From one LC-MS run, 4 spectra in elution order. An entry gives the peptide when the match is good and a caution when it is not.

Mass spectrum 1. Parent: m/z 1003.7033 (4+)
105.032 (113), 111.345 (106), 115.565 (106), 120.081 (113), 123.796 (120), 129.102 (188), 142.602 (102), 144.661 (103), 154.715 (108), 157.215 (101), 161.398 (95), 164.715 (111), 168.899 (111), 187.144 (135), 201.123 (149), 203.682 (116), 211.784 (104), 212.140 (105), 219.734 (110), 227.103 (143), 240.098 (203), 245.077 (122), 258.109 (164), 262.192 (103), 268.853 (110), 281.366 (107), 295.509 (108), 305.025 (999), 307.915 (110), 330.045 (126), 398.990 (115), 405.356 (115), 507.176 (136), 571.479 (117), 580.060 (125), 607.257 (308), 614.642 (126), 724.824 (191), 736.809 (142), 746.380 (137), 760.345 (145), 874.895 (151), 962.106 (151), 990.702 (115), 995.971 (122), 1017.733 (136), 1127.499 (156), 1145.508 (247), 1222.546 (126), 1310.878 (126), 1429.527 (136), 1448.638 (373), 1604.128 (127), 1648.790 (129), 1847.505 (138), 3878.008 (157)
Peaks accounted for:
ion	m/z
y5	607.257
y11	1222.546
y13	1448.638
y13²⁺	724.824
y14²⁺	760.345
y16²⁺	874.895
b2	258.109
b9	1145.508
y1-H2O	129.102
b2-H2O	240.098
b9-H2O	1127.499
immonium F	120.081
Candidate: EQQPEKFEEPVFSAELDEEQTAPESQTEAVSEDEK as its M+2 isotope 60%

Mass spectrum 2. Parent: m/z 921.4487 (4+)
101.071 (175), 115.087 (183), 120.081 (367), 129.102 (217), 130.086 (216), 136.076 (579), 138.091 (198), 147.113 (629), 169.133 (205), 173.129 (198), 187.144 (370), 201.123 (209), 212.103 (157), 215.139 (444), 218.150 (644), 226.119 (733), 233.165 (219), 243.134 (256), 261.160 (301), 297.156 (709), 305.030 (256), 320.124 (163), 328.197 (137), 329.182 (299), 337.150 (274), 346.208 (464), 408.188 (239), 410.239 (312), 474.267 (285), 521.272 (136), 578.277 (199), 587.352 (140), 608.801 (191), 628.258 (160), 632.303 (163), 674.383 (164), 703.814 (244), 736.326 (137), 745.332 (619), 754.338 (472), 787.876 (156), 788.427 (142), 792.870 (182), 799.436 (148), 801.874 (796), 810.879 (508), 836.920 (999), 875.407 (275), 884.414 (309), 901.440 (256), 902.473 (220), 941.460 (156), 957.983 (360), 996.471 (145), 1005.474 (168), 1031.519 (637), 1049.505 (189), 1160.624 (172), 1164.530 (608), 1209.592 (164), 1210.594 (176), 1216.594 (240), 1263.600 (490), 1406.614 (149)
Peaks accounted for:
ion	m/z
y1	147.113
y2	218.150
y3	346.208
y4	474.267
y5	587.352
y6	674.383
y7	788.427
y8	902.473
y9	1049.505
y10	1164.530
y11	1263.600
y11²⁺	632.303
y15²⁺	836.920
y16²⁺	901.440
y17²⁺	957.983
y18²⁺	1031.519
b15	1406.614
b15²⁺	703.814
b16²⁺	754.338
b17²⁺	810.879
b18²⁺	884.414
b20²⁺	1005.474
y1-H2O	129.102
y1-NH3	130.086
y2-NH3	201.123
y3-H2O	328.197
y3-NH3	329.182
b3-H2O	320.124
b16-H2O²⁺	745.332
b17-H2O²⁺	801.874
b18-H2O²⁺	875.407
b20-H2O²⁺	996.471
internal-TL-CO	187.144
internal-TL	215.139
internal-PQ	226.119
internal-LF-CO	233.165
internal-IE	243.134
internal-LF	261.160
internal-PQA	297.156
internal-PQAI	410.239
immonium Q	101.071
immonium F	120.081
immonium Y	136.076
Candidate: SSYGGIVHDTSSSGATLFIEPQAIVDM(ox)NNSLQQAK as its M+1 isotope 99%
Explained intensity: 80%; Residues the ladder does not order: S1-A15, P21-I24

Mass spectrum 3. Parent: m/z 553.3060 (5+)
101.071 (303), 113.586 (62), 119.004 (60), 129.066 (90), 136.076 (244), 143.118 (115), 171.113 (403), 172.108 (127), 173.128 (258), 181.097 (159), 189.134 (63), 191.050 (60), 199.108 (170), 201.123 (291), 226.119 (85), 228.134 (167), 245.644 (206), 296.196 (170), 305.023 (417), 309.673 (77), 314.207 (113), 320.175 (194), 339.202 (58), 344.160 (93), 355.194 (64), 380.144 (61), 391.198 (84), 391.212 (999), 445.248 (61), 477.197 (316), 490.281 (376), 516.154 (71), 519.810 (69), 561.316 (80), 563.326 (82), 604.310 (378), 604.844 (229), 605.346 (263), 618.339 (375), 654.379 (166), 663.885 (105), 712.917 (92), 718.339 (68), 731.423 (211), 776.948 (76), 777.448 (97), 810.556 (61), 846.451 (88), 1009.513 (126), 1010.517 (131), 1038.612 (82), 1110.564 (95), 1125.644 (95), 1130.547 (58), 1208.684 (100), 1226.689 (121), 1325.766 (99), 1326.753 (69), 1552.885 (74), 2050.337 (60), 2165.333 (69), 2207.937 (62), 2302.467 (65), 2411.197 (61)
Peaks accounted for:
ion	m/z
b2	201.123
b3	314.207
b4	445.248
b9	1038.612
b9²⁺	519.810
b10	1125.644
b10²⁺	563.326
b11	1226.689
b12	1325.766
b13²⁺	712.917
b14	1552.885
b14²⁺	776.948
b3-H2O	296.196
b11-H2O	1208.684
b11-H2O²⁺	604.844
b12-H2O²⁺	654.379
a2	173.128
internal-GAV	228.134
internal-PQL	339.202
internal-TYD	380.144
internal-PTYD	477.197
immonium Q	101.071
immonium Y	136.076
b11-H2O²⁺ iso1	605.346
b14²⁺ iso1	777.448
Candidate: LSLMVRPQLSTVVQPTYDIGAVAM(ox)R as its M+1 isotope 75%

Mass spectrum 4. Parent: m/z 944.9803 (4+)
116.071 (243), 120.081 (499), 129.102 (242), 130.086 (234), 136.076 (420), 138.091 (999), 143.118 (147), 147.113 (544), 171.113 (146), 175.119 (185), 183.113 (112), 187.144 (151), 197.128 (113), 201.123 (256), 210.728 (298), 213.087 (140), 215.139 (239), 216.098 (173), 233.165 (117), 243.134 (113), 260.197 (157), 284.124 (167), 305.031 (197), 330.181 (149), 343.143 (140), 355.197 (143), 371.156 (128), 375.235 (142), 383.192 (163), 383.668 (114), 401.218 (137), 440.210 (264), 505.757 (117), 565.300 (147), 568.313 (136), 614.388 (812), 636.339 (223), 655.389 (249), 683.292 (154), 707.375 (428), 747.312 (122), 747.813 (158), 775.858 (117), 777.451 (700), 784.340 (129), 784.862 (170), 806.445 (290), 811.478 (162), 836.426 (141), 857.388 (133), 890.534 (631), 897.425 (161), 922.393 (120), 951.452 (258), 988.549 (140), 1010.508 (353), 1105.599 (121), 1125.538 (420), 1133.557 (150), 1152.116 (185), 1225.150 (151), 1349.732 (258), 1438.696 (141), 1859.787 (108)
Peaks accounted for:
ion	m/z
y1	147.113
y2	260.197
y6	614.388
y7	777.451
y8	890.534
y13	1349.732
b6	683.292
b7	784.340
b8	897.425
b9	1010.508
b9²⁺	505.757
b10	1125.538
b14²⁺	784.862
y1-H2O	129.102
y1-NH3	130.086
b7-H2O²⁺	383.668
b8-H2O²⁺	440.210
b14-H2O²⁺	775.858
b15-H2O²⁺	857.388
internal-PDA	284.124
internal-PMN	343.143
internal-PGTV	355.197
internal-SPDA	371.156
internal-PDAV	383.192
immonium Y	136.076
Candidate: HM(ox)QNGVTLIDPMNTYISPDAVIGSDTVIYPGTVIK as its M+1 isotope 90%
Explained intensity: 46%; Residues the ladder does not order: H1-V6, P11-T14, Y15-I22, G23-V27, P30-V33

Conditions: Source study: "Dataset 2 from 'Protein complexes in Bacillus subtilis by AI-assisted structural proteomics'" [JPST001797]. The sample originates from Bacillus subtilis subsp. subtilis str. 168. Conditions of this sample: strain: 168; material: cell debris (insoluble fraction); treatment: in-cell crosslinking with DSSO; fraction: SCX 3, SEC 6. Proteolysis: trypsin. Spectra from Q Exactive HF.